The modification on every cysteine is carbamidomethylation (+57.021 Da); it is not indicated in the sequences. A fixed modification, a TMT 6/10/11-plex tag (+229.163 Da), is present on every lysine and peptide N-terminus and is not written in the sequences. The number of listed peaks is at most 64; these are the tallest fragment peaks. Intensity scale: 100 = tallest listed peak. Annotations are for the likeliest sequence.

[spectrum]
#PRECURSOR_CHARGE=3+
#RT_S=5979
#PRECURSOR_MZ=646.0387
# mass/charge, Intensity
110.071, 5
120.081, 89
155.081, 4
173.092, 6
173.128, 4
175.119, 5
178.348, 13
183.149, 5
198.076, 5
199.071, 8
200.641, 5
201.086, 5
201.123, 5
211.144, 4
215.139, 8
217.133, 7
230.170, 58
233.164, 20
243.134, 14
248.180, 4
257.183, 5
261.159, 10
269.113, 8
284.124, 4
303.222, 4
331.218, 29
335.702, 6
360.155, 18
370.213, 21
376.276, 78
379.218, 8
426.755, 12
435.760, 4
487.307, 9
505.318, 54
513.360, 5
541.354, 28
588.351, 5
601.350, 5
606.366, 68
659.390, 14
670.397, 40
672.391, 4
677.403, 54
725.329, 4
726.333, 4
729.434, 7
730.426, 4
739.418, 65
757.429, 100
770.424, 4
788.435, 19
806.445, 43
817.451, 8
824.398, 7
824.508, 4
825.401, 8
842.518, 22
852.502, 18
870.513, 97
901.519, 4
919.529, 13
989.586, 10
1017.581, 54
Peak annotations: {"376.276": "y1", "505.318": "y2", "606.366": "y3", "677.403": "y4", "806.445": "y5", "919.529": "y6", "331.218": "b1", "541.354": "b3", "670.397": "b4", "757.429": "b5", "870.513": "b6", "1017.581": "b7", "487.307": "y2-H2O", "588.351": "y3-H2O", "659.390": "y4-H2O", "788.435": "y5-H2O", "901.519": "y6-H2O", "739.418": "b5-H2O", "852.502": "b6-H2O", "303.222": "a1", "513.360": "a3", "729.434": "a5", "842.518": "a6", "989.586": "a7", "155.081": "int(AT-H2O)", "173.092": "int(AT)", "173.128": "int(SL-CO)", "183.149": "int(PI-CO)", "201.086": "int(EA)", "201.123": "int(SL)", "211.144": "int(PI)", "215.139": "int(IE-CO)", "233.164": "int(LF-CO)", "243.134": "int(IE)", "261.159": "int(LF)", "120.081": "imm. F", "230.170": "cleaved tag"}
Candidates, best first:
1. TPIESLFIEATEK: 99%
PTMs: only the fixed ones
Molecular formula: C83[13C]8H148N16[15N]2O27
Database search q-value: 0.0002
Protein: Unconventional myosin-IXb (MYO9B, Q13459)
Taxon: Homo sapiens
Precursor neutral mass: 1935.094 Da
Stretches of unproven order: P2-I3

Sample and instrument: Species listed for the study: Homo sapiens and Mus musculus. Sample conditions: material: patient-derived xenograft tumor; clinical group: ER-positive breast cancer; fraction: 05. Digested with trypsin. Recorded with HCD fragmentation (instrument: LTQ Orbitrap).